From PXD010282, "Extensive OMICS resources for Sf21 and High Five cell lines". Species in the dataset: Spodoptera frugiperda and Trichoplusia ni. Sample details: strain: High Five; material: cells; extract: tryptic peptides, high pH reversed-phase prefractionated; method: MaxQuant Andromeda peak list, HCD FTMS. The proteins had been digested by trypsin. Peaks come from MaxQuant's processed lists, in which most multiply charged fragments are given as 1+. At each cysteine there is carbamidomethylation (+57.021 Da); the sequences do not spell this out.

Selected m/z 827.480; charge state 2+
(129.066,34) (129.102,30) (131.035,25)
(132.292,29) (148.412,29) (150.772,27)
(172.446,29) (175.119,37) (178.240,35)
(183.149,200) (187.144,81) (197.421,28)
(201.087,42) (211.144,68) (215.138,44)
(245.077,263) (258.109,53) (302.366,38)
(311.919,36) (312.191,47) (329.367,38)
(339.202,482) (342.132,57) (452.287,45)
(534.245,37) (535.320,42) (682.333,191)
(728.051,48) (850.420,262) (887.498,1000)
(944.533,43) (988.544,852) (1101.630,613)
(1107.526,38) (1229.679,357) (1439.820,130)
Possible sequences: {"TLPIQITPTTSQVVR": "99%"}
Monoisotopic mass: 1652.9461 Da
Bonds covered: 7 of 14
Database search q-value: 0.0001
Order not shown by the fragments: T1-L2, P8-V14
Peaks accounted for:
(129.066,34) [none] (129.102,30) [none] (131.035,25) [none]
(132.292,29) [none] (148.412,29) [none] (150.772,27) [none]
(172.446,29) [none] (175.119,37) [y1] (178.240,35) [none]
(183.149,200) [int LP-CO] (187.144,81) [a2] (197.421,28) [none]
(201.087,42) [none] (211.144,68) [int LP] (215.138,44) [b2]
(245.077,263) [none] (258.109,53) [none] (302.366,38) [none]
(311.919,36) [none] (312.191,47) [b3] (329.367,38) [none]
(339.202,482) [int PIQ] (342.132,57) [none] (452.287,45) [int LPIQ]
(534.245,37) [none] (535.320,42) [b5-H2O] (682.333,191) [none]
(728.051,48) [none] (850.420,262) [none] (887.498,1000) [y8]
(944.533,43) [none] (988.544,852) [y9] (1101.630,613) [y10]
(1107.526,38) [none] (1229.679,357) [y11] (1439.820,130) [y13]